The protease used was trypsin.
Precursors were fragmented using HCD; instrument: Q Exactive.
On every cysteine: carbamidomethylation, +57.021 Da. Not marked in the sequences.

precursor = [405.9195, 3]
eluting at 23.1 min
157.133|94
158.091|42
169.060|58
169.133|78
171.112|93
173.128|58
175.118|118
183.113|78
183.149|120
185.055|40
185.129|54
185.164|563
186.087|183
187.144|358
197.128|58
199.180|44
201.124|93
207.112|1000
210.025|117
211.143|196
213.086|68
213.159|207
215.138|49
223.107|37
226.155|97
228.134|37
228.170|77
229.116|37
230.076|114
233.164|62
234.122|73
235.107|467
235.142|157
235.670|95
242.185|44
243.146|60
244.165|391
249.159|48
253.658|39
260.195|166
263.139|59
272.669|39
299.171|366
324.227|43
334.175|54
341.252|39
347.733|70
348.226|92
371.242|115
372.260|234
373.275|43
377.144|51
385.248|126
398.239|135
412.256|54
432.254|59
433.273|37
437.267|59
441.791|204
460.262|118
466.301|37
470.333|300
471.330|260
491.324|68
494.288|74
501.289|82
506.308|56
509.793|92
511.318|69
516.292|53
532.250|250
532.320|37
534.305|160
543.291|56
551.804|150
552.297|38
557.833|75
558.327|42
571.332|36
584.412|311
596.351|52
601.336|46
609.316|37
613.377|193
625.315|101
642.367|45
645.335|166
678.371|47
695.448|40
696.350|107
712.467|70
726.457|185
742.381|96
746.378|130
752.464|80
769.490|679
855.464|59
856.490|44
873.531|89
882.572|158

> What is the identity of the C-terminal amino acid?
Residue: lysine (K).

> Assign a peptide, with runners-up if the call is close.
AYVLGQLVKPK
Match confidence: high, 99%

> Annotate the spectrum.
207.112 a2, 226.155 y2-H2O, 235.107 b2, 244.165 y2, 299.171 int. LGQ, 334.175 b3, 341.252 int. LVK, 348.226 y6-NH3++, 372.260 y3, 385.248 y7++, 398.239 int. VLGQ, 412.256 int. LGQL, 433.273 y8-NH3++, 441.791 y8++, 471.330 y4, 491.324 y9++, 584.412 y5, 695.448 y6-NH3, 712.467 y6, 752.464 y7-NH3, 769.490 y7, 882.572 y8